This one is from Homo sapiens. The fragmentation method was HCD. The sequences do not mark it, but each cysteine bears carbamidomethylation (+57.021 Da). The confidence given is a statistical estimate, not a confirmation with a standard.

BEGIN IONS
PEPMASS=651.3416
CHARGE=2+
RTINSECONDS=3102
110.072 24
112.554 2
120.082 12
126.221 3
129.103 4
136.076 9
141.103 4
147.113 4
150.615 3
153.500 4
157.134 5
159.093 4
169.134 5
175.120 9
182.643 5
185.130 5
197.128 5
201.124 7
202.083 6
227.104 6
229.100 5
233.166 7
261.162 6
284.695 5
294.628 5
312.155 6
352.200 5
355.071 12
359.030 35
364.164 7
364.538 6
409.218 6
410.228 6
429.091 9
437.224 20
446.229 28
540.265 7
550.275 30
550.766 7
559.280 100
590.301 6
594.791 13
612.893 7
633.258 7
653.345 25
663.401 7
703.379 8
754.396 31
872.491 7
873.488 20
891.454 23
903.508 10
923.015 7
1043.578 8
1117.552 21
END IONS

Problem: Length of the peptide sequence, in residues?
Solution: 11 residues.

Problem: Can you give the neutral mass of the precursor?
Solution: Take the m/z, subtract 1.00728, multiply what remains by 2, and you get 1300.669 Da.

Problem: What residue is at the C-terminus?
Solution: Residue: arginine (R).

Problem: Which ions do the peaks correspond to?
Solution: 175.12 is y(1); 409.22 is y(3); 540.27 is y(4); 653.35 is y(5); 754.40 is y(6); 891.45 is y(7); 446.23 is y(7)(2+); 1117.55 is y(9); 559.28 is y(9)(2+); 594.79 is y(10)(2+); 185.13 is b(2); 437.22 is y(7)-H2O(2+); 550.28 is y(9)-H2O(2+); 550.77 is y(9)-NH3(2+); 157.13 is a(2); 227.10 is int PE; 352.20 is int HTL; 364.16 is int PEH; 110.07 is imm. H; 120.08 is imm. F

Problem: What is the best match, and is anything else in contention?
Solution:
1. LAPEHTLMSFR	secure

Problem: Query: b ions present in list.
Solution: b2.